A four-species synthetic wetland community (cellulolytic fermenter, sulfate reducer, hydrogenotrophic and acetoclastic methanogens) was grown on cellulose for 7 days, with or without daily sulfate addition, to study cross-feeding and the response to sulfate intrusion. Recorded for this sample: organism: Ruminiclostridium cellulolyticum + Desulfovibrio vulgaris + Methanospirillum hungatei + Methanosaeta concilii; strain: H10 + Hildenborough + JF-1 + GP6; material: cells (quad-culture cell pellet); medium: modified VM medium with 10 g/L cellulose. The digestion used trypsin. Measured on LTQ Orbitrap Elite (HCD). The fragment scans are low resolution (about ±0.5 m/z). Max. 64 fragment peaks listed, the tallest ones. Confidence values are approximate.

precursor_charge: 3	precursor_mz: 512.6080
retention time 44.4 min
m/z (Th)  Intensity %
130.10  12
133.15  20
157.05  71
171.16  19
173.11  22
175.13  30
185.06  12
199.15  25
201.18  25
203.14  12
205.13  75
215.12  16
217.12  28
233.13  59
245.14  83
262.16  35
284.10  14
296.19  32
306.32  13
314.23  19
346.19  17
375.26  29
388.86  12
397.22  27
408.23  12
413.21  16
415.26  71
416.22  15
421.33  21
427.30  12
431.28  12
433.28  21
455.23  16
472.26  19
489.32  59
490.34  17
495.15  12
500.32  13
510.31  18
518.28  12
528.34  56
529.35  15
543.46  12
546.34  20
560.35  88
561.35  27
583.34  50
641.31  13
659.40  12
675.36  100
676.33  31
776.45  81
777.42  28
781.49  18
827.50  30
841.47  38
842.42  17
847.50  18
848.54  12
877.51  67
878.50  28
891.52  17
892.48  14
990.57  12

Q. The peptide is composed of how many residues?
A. 14 amino acid residues.

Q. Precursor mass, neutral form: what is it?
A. 1534.802 Da, the result of (m/z minus 1.00728) times 3.

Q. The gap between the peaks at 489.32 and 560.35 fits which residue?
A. A residue mass of 71.04, that of alanine (A), matches the observed gap of 71.03.

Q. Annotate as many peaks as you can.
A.
y1-18: 157.05
y1: 175.13
a2: 205.13
b2-18: 215.12
b2: 233.13
y4^2 or y2-17: 245.14
y2: 262.16
b3: 346.19
y3: 375.26
y7^2: 388.86
b4-18: 415.26
b4-18 isotope: 416.22
b8^2: 431.28
b4: 433.28
y4-17: 472.26
y4: 489.32
y4 isotope: 490.34
b5-18: 528.34
b5-18 isotope: 529.35
b5: 546.34
y5: 560.35
y5 isotope: 561.35
b6: 659.40
y6: 675.36
y6 isotope: 676.33
y7: 776.45
y7 isotope: 777.42
y8: 877.51
y8 isotope: 878.50
y9: 990.57

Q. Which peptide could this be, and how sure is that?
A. TMISIITTDANISR, confident, 99%